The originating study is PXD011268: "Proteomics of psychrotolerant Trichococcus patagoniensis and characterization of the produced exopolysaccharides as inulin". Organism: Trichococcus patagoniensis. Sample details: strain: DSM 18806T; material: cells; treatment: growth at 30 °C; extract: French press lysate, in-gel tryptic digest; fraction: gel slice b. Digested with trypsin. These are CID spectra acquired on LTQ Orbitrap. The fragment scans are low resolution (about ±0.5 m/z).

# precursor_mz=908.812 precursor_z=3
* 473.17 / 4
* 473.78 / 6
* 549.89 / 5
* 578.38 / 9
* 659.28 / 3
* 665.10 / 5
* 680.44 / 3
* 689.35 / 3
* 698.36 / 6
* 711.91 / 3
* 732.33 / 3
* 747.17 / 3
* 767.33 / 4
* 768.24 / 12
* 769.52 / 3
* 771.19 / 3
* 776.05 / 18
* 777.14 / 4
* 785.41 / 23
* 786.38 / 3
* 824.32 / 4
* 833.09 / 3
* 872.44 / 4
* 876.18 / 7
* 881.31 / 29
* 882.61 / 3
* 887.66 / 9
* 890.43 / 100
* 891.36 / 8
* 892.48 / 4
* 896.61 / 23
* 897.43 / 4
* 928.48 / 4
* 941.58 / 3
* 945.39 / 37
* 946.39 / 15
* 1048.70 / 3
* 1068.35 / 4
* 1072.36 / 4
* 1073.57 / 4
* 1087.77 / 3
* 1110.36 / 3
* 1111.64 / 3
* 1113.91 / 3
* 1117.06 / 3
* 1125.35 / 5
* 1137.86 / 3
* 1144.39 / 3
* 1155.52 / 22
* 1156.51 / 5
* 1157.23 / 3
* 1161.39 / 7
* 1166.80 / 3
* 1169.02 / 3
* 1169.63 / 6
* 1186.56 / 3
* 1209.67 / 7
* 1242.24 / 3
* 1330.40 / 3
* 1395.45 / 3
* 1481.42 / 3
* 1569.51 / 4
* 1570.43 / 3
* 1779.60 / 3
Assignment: QISIHPGDTVIFSSSPIPGNTTSVNR - 0.90
Molecular formula: C118H190N34O40
Theoretical neutral mass: 2723.3879 Da
Matched intensity: 56%
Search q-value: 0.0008
Protein match: Ribonuclease J (rnj, A0A2T5IRA8)
Organism: Trichococcus patagoniensis
Residues whose order the peaks leave open: Q1-H5, P6-I11, F12-S13, P16-I17, P18-T22, V24-R26
Annotated peaks:
m/z 945.39: y9
m/z 473.17: y9++
m/z 1155.52: y11 +PI
m/z 578.38: y11++
m/z 1073.57: y21++
m/z 1161.39: b11
m/z 1395.45: b13 +FS
m/z 698.36: b13++
m/z 1569.51: b15 +SS
m/z 785.41: b15++
m/z 890.43: b17++ +PI
m/z 1125.35: b22++
m/z 1169.02: b23++ +S
m/z 1144.39: b11-NH3
m/z 881.31: b17-H2O++
m/z 946.39: y9 isotope
m/z 1156.51: y11 isotope
m/z 1570.43: b15 isotope